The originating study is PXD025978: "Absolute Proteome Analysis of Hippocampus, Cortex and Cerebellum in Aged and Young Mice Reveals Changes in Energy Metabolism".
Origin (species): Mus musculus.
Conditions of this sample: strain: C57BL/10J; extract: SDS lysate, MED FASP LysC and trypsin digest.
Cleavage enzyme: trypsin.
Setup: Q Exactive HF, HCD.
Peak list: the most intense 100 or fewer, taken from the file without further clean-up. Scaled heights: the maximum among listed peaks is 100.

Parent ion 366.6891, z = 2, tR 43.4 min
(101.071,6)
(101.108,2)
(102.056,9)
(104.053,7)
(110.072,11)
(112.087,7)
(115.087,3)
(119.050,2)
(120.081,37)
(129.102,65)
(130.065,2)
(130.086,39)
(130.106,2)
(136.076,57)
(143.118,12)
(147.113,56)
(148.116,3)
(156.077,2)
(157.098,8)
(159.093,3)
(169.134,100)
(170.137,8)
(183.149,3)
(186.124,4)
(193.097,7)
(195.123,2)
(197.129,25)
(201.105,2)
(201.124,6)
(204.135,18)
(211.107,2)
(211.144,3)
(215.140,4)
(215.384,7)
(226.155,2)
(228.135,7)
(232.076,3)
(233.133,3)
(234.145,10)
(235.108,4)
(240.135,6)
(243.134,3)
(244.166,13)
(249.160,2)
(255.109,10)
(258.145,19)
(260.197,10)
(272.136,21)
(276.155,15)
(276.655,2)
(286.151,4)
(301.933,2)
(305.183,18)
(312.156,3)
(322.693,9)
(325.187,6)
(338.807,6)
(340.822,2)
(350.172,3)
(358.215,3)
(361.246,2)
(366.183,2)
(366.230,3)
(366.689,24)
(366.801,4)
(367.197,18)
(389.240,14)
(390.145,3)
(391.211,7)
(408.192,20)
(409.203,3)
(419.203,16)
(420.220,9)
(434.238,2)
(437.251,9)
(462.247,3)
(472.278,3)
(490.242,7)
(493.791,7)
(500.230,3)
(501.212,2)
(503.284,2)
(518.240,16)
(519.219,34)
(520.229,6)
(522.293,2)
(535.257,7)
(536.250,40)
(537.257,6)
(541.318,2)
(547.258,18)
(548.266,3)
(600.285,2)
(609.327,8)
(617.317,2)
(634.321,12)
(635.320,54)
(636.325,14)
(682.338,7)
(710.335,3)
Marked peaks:
y1 +K 147.113
y2 +G 204.135
y3 +T 305.183
y4 +C 408.192
y5 +Q 536.250
y6 +V 635.320
b2 +PV 197.129
b3 +Q 325.187
y1-H2O 129.102
y1-NH3 130.086
y2-H2O 186.124
y5-H2O 518.240
y5-NH3 519.219
a2 169.134
p++ 366.689
int. VQ 228.135
int. QC 232.076
int. QCTG 390.145
immonium Q 101.071
immonium K 101.108
y1-H2O isotope 130.106
y1 isotope 148.116
a2 isotope 170.137
y5 isotope 537.257
y6 isotope 636.325
Likeliest peptide: PVQCTGK
ID confidence: 99%
Molecular formula: C30H53N9O10S
Calculated monoisotopic mass: 731.3636 Da
Matched intensity: 52%
Bond coverage: 6 of 6
Protein's organism: Mus musculus